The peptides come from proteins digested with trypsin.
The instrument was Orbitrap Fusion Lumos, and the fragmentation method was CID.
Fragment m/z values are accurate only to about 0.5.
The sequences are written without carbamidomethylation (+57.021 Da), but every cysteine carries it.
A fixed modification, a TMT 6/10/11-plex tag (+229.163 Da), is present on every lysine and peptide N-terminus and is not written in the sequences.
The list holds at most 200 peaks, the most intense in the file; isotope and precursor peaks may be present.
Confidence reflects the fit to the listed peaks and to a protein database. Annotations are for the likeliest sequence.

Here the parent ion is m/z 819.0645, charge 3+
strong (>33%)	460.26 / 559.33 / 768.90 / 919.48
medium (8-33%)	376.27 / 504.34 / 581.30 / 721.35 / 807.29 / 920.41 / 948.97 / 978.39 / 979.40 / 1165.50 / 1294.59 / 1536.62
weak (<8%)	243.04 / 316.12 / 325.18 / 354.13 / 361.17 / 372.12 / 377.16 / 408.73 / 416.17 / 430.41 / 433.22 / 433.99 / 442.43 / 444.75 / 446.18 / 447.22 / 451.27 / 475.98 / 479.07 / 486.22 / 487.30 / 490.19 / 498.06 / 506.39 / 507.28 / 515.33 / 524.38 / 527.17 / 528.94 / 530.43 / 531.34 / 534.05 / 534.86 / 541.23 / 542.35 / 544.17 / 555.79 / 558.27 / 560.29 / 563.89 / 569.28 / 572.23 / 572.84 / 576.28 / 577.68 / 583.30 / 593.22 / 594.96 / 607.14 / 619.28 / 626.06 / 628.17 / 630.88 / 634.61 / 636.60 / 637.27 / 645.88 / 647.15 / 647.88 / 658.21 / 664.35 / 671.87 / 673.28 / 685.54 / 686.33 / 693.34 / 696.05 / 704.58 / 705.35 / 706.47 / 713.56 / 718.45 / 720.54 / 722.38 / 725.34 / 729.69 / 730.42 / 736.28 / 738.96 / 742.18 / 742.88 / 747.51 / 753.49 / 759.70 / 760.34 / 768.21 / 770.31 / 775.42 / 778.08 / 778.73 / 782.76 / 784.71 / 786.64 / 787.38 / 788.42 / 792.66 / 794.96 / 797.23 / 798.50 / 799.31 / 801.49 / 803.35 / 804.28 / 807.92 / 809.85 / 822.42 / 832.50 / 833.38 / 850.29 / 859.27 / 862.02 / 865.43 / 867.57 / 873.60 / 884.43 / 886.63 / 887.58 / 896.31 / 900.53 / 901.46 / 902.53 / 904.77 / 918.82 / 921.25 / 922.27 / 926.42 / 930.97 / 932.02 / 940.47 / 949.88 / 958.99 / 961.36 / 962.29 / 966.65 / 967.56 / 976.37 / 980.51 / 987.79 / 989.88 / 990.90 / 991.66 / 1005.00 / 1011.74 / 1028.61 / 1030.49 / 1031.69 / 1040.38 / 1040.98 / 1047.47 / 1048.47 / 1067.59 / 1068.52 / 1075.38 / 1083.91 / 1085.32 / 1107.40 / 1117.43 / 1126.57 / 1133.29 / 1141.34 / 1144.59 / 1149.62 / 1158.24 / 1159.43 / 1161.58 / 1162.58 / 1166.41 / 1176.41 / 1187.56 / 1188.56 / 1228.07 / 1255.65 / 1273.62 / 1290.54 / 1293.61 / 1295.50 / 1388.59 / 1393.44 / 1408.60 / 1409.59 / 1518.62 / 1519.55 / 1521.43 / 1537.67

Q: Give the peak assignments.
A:
376.27,y1 +K
504.34,y2 +Q
664.35,y3 +C
721.35,y4 +G
919.48,y6 +PT
460.26,y6^2
1047.47,y7 +Q
524.38,y7^2
1161.58,y8 +N
581.30,y8^2
645.88,y9^2 +E
738.96,y10^2 +W
948.97,y13^2 +PCY
446.18,b2 +SE
559.33,b3 +I
979.40,b6 +PCY
1165.50,b7 +W
1294.59,b8 +E
647.88,b8^2
1408.60,b9 +N
1536.62,b10 +Q
768.90,b10^2
901.46,y6-H2O
1144.59,y8-NH3
1273.62,y9-NH3
541.23,b3-H2O
961.36,b6-H2O
887.58,b13-H2O^2
788.42,a5
377.16,y1 isotope
447.22,b2 isotope
542.35,b3-H2O isotope
560.29,b3 isotope
722.38,y4 isotope
920.41,y6 isotope
962.29,b6-H2O isotope
980.51,b6 isotope
1048.47,y7 isotope
1162.58,y8 isotope
1166.41,b7 isotope
1295.50,b8 isotope
1409.59,b9 isotope
1537.67,b10 isotope

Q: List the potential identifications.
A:
- SEIPCYWENQPTGCQK, very high

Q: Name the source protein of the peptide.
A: Zinc finger CCCH domain-containing protein 11A (ZC3H11A, O75152), residues 62 to 77; the same sequence is also encoded elsewhere (other genes: 2).

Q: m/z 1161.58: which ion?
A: The peak at m/z 1161.58 belongs to y8, i.e. the last 8 residues (NQPTGCQK), charge 1+.

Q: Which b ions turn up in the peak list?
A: b2, b3, b6, b7, b8, b9 and b10.